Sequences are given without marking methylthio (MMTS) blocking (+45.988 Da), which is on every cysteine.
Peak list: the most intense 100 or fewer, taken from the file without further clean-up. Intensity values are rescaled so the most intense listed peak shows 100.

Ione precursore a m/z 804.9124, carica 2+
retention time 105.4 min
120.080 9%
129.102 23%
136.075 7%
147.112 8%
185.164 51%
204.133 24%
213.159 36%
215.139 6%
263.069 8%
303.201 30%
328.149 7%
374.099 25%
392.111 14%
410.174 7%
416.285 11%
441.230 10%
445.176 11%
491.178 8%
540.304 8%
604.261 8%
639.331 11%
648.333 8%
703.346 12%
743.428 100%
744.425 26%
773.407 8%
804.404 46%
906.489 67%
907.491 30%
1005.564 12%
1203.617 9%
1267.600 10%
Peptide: no peptide assigned
Precursor neutral mass: 1607.810 Da

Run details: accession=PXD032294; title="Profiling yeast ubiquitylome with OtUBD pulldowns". The analysed material came from Saccharomyces cerevisiae. Experimental condition: material: whole cell lysate, affinity pulldown eluate; medium: YPD; time: mid-exponential phase. The proteins were cleaved with trypsin. The measurements were made on Q Exactive.